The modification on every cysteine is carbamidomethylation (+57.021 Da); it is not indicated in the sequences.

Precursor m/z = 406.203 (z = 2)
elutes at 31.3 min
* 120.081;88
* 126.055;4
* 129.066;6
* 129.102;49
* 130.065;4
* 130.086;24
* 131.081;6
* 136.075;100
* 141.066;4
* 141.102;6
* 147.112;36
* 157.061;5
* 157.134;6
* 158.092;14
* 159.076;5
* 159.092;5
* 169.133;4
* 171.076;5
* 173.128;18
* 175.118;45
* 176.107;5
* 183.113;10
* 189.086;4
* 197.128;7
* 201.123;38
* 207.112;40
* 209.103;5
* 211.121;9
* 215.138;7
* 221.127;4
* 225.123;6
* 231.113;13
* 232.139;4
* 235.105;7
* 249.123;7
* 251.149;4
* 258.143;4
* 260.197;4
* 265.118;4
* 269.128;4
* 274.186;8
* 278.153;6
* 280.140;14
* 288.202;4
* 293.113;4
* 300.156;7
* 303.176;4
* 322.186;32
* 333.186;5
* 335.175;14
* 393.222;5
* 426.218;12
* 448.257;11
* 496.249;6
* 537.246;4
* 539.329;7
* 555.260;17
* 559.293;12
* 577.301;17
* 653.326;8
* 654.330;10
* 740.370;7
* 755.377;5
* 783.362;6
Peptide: AYELGMK, 0.99
Mods: none
Formula: C36H58N8O11S
Cleavages seen: 6 of 6
Protein: Protein ecdysoneless homolog (Ecd, Q9CS74)
Observed mass: 810.391 Da
Stretches of unproven order: none
What each peak is:
y1	147.112
y2	278.153
y3	335.175
y4	448.257
y5	577.301
y6	740.370
b2	235.105
y1-H2O	129.102
y1-NH3	130.086
y5-H2O	559.293
a2	207.112
int(ELG)	300.156
imm(Y)	136.075

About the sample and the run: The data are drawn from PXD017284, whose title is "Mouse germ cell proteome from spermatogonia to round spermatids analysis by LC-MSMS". The sample derives from Mus musculus. Sample details: material: male germ cells; fraction: fraction 1. Cleaved with trypsin. Recorded with HCD fragmentation (instrument: Q Exactive HF).